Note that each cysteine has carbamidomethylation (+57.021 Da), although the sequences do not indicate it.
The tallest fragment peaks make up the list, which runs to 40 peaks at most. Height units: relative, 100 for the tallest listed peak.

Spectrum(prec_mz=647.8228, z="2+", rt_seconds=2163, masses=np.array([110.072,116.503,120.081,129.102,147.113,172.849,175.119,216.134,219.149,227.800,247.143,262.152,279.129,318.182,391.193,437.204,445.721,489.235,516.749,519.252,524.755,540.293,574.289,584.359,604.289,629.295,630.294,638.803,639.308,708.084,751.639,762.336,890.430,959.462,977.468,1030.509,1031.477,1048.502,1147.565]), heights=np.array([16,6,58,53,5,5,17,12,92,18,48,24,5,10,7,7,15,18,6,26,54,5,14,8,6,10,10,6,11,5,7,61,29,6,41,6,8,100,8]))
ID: FVASKNEQESR - secure, 99%
Formula: C54H87N17O20 | Calculated mass: 1293.6313 Da | Mass error: -0.2 ppm | Explained intensity: 79% | Bonds covered: 9 of 10 | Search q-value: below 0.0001 | From protein: RalBP1-associated Eps domain-containing protein 1 (Reps1, O54916) | Protein positions: 101-111 | Organism: Mus musculus
Assignments: imm(F) 120.081, y1+ 175.119, int(SK) 216.134, a2+ 219.149, b2+ 247.143, y2+ 262.152, b3+ 318.182, y3+ 391.193, y7-NH3++ 437.204, y7++ 445.721, y8++ 489.235, y4+ 519.252, y9++ 524.755, y10++ 574.289, prec-NH3++ 639.308, y6+ 762.336, y7+ 890.430, y8-H2O+ 959.462, y8+ 977.468, y9-NH3+ 1031.477, y9+ 1048.502, y10+ 1147.565

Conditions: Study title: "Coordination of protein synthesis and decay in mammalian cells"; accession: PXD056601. The sample analysed here came from Mus musculus. Proteolysis was carried out with trypsin. Recorded with HCD fragmentation (instrument: Orbitrap Exploris 480).